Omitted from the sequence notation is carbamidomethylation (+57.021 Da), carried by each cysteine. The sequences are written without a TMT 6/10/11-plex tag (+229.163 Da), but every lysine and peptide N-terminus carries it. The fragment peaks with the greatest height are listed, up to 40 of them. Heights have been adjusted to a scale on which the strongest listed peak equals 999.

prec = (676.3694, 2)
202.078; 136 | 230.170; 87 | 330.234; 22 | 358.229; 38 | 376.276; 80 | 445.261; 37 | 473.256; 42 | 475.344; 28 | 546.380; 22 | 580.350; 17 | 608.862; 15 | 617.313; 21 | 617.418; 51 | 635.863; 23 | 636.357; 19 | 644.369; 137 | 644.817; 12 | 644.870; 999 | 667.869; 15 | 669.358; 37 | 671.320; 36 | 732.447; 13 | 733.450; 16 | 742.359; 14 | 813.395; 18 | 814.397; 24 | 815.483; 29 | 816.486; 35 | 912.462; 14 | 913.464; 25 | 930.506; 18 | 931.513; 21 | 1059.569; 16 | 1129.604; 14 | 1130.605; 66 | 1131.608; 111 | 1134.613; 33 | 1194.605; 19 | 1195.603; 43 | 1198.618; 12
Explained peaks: y1 at 376.276 | y2 at 475.344 | y3 at 546.380 | y4 at 617.418 | y5 at 732.447 | b1 at 358.229 | b2 at 473.256 | y6-CH4SO at 815.483 | y7-CH4SO at 930.506 | b4-CH4SO at 671.320 | b5-CH4SO at 742.359 | b6-CH4SO at 813.395 | b7-CH4SO at 912.462 | a1 at 330.234 | a2 at 445.261 | parent-CH4SO(2+) at 644.369 | whole tag at 230.170
ID: QDM(+15.99)DAAVK [90%]
Modified residues: oxidation on M3; Elemental formula: C51[13C]8H100N12[15N]2O19S; Calculated mass: 1350.7219 Da; Error: +1.7 ppm; Explained intensity: 28%; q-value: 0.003; Source protein: Ribosome-recycling factor (frr, A0A1Z3VZX0); Residues: 13-20

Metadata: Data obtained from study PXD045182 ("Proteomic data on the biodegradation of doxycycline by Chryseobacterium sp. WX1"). Derived from Chryseobacterium sp. P567. The sample: strain: WX1; material: cells; time: 24 h; medium: doxycycline degradation medium. Protein cleavage by trypsin. Peptides were fragmented with HCD and the spectra were recorded on Orbitrap Exploris 480.